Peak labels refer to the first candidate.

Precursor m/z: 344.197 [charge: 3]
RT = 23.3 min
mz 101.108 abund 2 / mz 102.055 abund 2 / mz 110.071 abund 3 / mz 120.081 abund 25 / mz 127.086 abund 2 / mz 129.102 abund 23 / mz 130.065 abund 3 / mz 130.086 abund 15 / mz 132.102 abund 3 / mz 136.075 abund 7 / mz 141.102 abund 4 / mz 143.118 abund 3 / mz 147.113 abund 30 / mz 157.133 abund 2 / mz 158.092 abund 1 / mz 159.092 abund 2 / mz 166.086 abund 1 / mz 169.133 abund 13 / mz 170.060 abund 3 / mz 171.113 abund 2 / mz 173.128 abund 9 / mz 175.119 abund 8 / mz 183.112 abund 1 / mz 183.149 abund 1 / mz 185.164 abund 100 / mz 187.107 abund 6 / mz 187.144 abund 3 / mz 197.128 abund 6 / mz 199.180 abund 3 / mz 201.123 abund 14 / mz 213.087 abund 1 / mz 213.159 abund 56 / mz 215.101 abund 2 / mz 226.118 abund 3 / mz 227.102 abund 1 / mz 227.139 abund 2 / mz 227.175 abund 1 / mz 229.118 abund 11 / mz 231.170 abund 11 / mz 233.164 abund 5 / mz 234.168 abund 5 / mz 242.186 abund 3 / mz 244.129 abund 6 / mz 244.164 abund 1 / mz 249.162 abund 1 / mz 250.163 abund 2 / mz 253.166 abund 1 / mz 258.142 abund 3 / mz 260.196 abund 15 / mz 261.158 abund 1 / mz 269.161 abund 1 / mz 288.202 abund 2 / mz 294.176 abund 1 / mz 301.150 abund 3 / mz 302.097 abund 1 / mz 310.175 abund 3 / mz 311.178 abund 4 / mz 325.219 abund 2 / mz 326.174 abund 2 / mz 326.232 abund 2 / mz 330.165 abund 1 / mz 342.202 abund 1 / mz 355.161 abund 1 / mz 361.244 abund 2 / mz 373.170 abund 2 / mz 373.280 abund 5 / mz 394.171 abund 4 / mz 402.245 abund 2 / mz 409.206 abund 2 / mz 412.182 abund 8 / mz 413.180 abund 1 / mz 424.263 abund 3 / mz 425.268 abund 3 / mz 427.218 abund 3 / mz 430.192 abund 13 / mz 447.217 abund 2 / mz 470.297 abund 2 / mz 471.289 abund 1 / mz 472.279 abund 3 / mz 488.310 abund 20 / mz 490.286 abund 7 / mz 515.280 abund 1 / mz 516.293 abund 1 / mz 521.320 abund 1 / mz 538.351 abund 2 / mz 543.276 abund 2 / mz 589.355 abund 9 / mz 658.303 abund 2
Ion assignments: y1 = 147.113, y2 = 260.196, y3 = 373.280, y3²⁺ = 187.144, y4 = 488.310, b2 = 244.129, b3 = 373.170, b4 = 430.192, b5 = 543.276, b6 = 658.303, y1-H2O = 129.102, y1-NH3 = 130.086, y2-H2O = 242.186, y4-H2O = 470.297, b2-H2O = 226.118, b2-NH3 = 227.102, b3-H2O = 355.161, b4-H2O = 412.182, a1 = 101.108, a5 = 515.280, internal DEG = 302.097, internal IDL = 342.202, immonium E = 102.055
Potential peptides:
1) KDEGIDLLK (99%)
PTMs: none
Elemental formula: C45H79N11O16
Theoretical neutral mass: 1029.5706 Da

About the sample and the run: Taxon: Arabidopsis thaliana. Protease: trypsin. How were the spectra acquired? On LTQ, using HCD.